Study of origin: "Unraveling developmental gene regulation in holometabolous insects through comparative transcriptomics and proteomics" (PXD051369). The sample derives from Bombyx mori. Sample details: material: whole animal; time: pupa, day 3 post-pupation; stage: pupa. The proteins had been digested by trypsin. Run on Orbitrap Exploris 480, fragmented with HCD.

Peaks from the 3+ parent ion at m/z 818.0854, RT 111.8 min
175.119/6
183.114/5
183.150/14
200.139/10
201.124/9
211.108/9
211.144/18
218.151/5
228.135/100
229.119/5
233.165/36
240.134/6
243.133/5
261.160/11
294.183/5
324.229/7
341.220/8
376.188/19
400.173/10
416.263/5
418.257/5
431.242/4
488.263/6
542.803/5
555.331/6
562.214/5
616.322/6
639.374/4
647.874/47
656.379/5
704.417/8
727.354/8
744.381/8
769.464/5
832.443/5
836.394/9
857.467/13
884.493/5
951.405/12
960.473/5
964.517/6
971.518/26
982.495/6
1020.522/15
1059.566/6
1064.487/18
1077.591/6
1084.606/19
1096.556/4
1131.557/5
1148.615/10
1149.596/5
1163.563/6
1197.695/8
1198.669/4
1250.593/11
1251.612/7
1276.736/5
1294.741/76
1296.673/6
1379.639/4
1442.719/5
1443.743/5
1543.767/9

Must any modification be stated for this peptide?
No, nothing to report.

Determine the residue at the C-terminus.
The residue is lysine (K).

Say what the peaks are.
294.183 (y2), 431.242 (y3), 488.263 (y4), 616.322 (y5), 744.381 (y6), 857.467 (y7), 1020.522 (y8), 1442.719 (y11), 1543.767 (y12), 982.495 (y15^2), 1096.556 (y17^2), 261.160 (b2), 376.188 (b3), 727.354 (y6-NH3), 1131.557 (y9-NH3), 233.165 (a2)

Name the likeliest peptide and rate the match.
FLDIYEKTFFQYLQQGHFK 99%
Likely interfering peptide: INIPLLSDLTHSIAK (2+), giving 218.151 (y2), 228.135 (b2), 341.220 (b3), 555.331 (y5), 656.379 (y6), 769.464 (y7), 971.518 (y9), 1084.606 (y10), 1197.695 (y11), 1294.741 (y12)